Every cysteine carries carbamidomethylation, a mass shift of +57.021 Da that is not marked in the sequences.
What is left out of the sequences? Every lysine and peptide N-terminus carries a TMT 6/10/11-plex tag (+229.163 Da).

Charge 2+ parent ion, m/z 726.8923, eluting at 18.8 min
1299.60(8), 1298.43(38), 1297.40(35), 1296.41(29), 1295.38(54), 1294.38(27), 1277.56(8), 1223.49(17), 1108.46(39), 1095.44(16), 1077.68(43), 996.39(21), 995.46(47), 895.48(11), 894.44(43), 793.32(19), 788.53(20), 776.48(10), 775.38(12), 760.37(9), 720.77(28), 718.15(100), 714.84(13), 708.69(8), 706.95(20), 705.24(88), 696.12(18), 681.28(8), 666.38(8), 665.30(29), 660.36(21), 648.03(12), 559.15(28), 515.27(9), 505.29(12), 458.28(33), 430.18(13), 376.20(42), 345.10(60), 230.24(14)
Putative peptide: DLTTQCEK - 0.99
Modified residues: only the fixed ones | Precursor mass error: +0.3 ppm | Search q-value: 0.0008 | Observed mass: 1451.770 Da | Order not shown by the fragments: none
Explained peaks: prec-H2O++ 718.15, b1+ 345.10, y6+ 995.46, y5+ 894.44, y1+ 376.20, y7+ 1108.46, b2+ 458.28, y3+ 665.30, b3+ 559.15, y6+ 13C 996.39, b4+ 660.36, b5+ 788.53, y4+ 793.32, a2+ 430.18, y2+ 505.29, y4-H2O+ 775.38, y5+ 13C 895.48, a5+ 760.37, y3+ 13C 666.38

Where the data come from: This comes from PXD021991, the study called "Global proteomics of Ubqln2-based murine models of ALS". Species in the dataset: Homo sapiens and Mus musculus. Sample conditions: material: hippocampus; tmt channels: Ubqln2 knockout and wild type littermates mixed; method: TMT10-plex SPS-MS3, Orbitrap Fusion; fraction: 1. Peptides were produced with trypsin as the protease. Spectra were acquired by CID fragmentation. Fragments were measured at unit resolution, so match them within 0.5 m/z.